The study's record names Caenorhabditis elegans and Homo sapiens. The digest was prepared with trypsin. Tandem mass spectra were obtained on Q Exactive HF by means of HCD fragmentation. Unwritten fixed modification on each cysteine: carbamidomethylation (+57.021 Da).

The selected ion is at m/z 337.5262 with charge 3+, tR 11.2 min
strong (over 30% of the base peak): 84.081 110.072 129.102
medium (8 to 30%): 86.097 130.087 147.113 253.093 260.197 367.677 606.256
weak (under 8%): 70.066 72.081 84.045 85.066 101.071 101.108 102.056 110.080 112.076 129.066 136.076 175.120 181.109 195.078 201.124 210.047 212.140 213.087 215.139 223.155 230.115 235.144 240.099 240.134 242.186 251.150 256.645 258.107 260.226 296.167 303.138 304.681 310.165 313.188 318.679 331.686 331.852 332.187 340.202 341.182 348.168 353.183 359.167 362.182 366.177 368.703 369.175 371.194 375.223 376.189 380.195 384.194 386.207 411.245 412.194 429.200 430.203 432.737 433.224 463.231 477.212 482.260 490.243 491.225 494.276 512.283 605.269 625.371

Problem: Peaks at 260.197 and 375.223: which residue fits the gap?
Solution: The spacing of 115.026 matches aspartate (D), whose residue mass is 115.027.

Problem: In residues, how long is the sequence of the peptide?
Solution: 8 residues in total.

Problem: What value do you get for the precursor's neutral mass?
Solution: First m/z − 1.00728, then × 3: 1009.557 Da.

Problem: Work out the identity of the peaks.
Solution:
m/z 84.05: imm E-H2O
m/z 84.08: imm K-NH3
m/z 86.10: imm L/I
m/z 101.07: imm Q
m/z 101.11: a1
m/z 102.06: imm E
m/z 110.07: imm H
m/z 129.10: y1-H2O
m/z 130.09: y1-NH3
m/z 147.11: y1
m/z 240.13: b2-NH3
m/z 242.19: y2-H2O
m/z 256.65: y4^2
m/z 260.20: y2
m/z 310.17: b5-NH3^2
m/z 313.19: y5^2
m/z 318.68: b5^2
m/z 331.85: precursor-NH3^3
m/z 332.19: precursor-NH3^3 isotope
m/z 353.18: int. QEL-H2O
m/z 362.18: int. ELH-H2O
m/z 366.18: int. LHD
m/z 367.68: b6-NH3^2
m/z 368.70: y6-H2O^2
m/z 369.18: b3-NH3
m/z 371.19: int. QEL
m/z 375.22: y3
m/z 376.19: b6^2
m/z 380.20: int. ELH
m/z 386.21: b3
m/z 432.74: b7^2
m/z 433.22: y7-NH3^2
m/z 482.26: b4-NH3
m/z 494.28: y4-H2O
m/z 512.28: y4
m/z 625.37: y5

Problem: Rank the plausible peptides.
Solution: KQELHDLK
Conf.: confident, 99%

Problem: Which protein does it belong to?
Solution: Sodium/potassium-transporting ATPase subunit alpha (eat-6, Q27461, Caenorhabditis elegans), residues 7 to 14.

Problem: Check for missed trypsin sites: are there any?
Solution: The missed-cleavage count is 1, with no cut after K1.

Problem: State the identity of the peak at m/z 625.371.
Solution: You are looking at y5 at m/z 625.371, which corresponds to the last 5 residues (LHDLK), charge 1+.

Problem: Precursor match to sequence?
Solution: The error is +1.1 ppm relative to the theoretical m/z of 337.5258.